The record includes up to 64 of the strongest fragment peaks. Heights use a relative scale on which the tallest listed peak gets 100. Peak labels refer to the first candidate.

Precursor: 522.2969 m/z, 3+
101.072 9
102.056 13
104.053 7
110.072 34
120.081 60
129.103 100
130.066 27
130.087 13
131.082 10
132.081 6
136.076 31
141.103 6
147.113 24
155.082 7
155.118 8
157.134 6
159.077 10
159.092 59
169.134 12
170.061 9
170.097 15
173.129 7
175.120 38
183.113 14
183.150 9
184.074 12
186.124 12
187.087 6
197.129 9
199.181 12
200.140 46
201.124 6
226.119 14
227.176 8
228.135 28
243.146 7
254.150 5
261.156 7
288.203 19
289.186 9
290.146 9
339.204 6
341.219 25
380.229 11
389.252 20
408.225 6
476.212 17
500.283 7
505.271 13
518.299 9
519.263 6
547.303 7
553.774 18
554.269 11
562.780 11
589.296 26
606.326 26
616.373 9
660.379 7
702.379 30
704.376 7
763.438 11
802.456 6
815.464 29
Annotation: 102.056 is imm E; 120.081 is imm F; 129.103 is y1-H2O; 130.087 is y1-NH3; 147.113 is y1; 186.124 is b2; 200.140 is y2-H2O; 201.124 is y2-NH3; 289.186 is y3; 380.229 is b4; 589.296 is b6-NH3; 606.326 is b6; 616.373 is y6; 763.438 is y7; 802.456 is b8
Sequences that fit: {"KGPPPEPVFDLVAAK": "confident"}
PTMs: none; Calculated mass: 1563.8661 Da; Error: +1.8 ppm; Cleavages seen: 7 of 14; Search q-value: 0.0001; From protein: Uncharacterized protein (NCU02809, Q7SEK5); Organism: Neurospora crassa; Neutral mass: 1563.869 Da; Order not shown by the fragments: K1-G2, P5-E6, P7-V8, D10-V12

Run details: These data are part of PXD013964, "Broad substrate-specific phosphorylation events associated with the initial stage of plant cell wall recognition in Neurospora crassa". The sample was prepared from Neurospora crassa. The sample: strain: FGSC 2489; genotype: wild type; medium: Vogel's salts, pre-grown on 2% sucrose; treatment: D-xylose; dose: 2 mM; time: 2 minute. Proteolysis was carried out with trypsin. The experiment used Q Exactive as its mass spectrometer.